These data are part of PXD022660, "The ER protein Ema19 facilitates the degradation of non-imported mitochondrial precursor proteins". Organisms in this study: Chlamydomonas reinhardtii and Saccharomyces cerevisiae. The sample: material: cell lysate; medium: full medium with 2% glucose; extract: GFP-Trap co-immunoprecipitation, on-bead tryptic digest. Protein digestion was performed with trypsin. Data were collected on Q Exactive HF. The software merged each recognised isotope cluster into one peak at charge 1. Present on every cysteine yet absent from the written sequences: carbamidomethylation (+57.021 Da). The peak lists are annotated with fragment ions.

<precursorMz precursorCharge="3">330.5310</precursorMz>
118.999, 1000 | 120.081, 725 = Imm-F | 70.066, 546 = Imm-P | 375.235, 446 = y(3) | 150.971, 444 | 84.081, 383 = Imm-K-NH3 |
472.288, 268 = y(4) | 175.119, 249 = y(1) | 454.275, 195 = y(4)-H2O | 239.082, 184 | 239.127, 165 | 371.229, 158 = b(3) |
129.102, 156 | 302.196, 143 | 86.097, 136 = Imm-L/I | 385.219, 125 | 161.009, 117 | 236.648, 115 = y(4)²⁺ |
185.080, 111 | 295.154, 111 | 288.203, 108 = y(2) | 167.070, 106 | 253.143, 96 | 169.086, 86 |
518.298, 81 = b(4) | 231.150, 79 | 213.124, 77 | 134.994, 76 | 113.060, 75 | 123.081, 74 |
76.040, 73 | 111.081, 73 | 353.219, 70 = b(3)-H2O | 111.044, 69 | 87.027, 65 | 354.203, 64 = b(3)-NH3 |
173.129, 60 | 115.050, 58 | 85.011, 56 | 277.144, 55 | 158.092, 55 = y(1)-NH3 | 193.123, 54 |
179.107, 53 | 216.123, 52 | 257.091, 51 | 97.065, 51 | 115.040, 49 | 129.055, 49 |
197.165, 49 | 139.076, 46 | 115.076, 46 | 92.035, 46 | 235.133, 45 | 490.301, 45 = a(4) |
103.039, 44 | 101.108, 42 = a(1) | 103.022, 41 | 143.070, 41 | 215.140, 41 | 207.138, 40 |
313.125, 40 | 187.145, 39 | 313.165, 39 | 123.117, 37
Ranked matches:
  KIEFPSLR [0.99]
Modifications: none
Mass error: +0.6 ppm
Share of listed intensity explained: 44%
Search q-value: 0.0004
From protein: 26S proteasome regulatory subunit 6B homolog (RPT3, P33298)
Precursor neutral mass: 988.571 Da